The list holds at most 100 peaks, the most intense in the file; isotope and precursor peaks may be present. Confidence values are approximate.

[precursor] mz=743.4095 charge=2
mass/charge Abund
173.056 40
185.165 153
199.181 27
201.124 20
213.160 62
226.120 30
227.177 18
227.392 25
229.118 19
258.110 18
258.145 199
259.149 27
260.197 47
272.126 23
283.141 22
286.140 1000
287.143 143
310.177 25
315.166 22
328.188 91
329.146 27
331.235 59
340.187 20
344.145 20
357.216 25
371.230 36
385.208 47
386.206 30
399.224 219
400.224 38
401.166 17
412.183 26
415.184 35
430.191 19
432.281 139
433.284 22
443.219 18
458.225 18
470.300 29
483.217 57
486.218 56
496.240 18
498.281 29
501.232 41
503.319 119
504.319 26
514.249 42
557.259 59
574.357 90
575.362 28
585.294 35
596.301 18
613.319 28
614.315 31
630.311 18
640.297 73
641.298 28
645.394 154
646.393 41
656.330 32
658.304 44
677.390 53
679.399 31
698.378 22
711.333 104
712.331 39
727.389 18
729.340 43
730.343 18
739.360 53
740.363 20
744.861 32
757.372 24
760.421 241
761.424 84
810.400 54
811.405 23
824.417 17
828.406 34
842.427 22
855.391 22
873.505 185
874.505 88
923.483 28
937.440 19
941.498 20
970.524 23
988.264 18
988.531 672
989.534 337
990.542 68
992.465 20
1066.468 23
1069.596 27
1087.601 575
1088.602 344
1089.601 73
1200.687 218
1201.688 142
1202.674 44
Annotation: y2 +IK 260.20 | y3 +A 331.24 | y4 +T 432.28 | y5 +A 503.32 | y6 +A 574.36 | y7 +A 645.39 | y8 +D 760.42 | y9 +I 873.51 | y10 +D 988.53 | y11 +V 1087.60 | y12 +I 1200.69 | b2 +DG 173.06 | b3 +I 286.14 | b4 +I 399.22 | b6 +VD 613.32 | y10-18 970.52 | y11-18 1069.60 | y14-17(2+) 677.39 | a3 258.15 | a4 371.23 | int IV-28 185.17 | int II-28 199.18 | int DI-28 201.12 | int IV 213.16 | int II 227.18 | int DI 229.12 | int DAA 258.11 | int AAAT 315.17 | int IVD 328.19 | int DAAA 329.15 | int DID 344.15 | int ATAI 357.22 | int DIDA 415.18 | a3 iso1 259.15 | b3 iso1 287.14 | b4 iso1 400.22 | y4 iso1 433.28 | y5 iso1 504.32 | y6 iso1 575.36 | y7 iso1 646.39 | y8 iso1 761.42 | y9 iso1 874.51 | y10 iso1 989.53 | y10 iso2 990.54 | y11 iso1 1088.60 | y11 iso2 1089.60 | y12 iso1 1201.69
Top hit: DGIIVDIDAAATAIK
Confidence: 0.99
Modifications: none | Error: -2.8 ppm | Intensity explained: 78% | Protein: Cell division protein FtsA (ftsA, A0A0H2ZPT5) | Position in protein: 44-58 | Protein's organism: Streptococcus pneumoniae | Neutral mass: 1484.804 Da

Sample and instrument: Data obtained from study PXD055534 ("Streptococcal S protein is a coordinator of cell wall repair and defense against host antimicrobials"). Sample: Streptococcus pneumoniae D39. Recorded for this sample: strain: D39; material: cell lysate; medium: C+Y medium; time: exponential phase (OD600 0.2); extract: GFP-Trap pull-down. The proteins had been digested by trypsin. MS used: Orbitrap Exploris 480.